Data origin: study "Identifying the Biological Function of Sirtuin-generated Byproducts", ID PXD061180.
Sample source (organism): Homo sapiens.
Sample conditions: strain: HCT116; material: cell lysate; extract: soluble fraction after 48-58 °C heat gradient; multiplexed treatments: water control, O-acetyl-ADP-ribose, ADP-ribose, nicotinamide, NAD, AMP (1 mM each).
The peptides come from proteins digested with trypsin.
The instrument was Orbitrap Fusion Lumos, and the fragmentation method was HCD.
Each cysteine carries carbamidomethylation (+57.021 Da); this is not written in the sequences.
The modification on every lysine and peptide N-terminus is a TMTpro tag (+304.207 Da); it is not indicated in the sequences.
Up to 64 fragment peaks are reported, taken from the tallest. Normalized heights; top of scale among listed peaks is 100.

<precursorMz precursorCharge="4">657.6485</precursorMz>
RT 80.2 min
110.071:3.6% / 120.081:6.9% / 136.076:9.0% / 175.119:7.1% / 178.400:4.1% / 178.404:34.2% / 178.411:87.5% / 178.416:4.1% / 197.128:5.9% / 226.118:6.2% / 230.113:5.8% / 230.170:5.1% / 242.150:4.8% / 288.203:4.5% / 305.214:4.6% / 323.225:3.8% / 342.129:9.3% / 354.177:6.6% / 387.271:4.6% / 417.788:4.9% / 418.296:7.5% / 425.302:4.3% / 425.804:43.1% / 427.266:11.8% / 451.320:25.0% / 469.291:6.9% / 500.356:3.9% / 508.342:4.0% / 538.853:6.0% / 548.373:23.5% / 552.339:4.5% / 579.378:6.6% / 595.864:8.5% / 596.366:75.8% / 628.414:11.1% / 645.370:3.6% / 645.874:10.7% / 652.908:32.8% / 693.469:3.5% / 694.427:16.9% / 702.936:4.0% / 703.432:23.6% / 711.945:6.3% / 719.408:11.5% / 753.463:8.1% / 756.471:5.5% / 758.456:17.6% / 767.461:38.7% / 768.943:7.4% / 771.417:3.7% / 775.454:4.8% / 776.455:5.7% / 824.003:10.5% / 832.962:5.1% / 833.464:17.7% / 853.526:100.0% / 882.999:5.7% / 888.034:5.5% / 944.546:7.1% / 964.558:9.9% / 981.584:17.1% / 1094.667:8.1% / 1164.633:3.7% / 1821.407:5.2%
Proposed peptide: LKPEDITQIQPQQLVLR (confidence 0.99)
Theoretical neutral mass: 2626.5667 Da
Error: -0.7 ppm
Share of listed intensity explained: 58%
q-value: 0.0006
Neutral mass: 2626.565 Da
Identified fragments: 175.12 y1, 226.12 internal QP, 230.11 internal TQ, 242.15 internal QI, 288.20 y2, 305.21 intact tag, 342.13 internal PED, 354.18 internal QPQ, 387.27 y3, 418.30 b1, 425.80 b2++, 427.27 y7++, 500.36 y4, 538.85 b4++, 596.37 b5++, 628.41 y5, 652.91 b6++, 694.43 b7-H2O++, 703.43 b7++, 756.47 y6, 758.46 b8-H2O++, 767.46 b8++, 824.00 b9++, 853.53 y7, 888.03 b10++, 964.56 y8-NH3, 981.58 y8, 1094.67 y9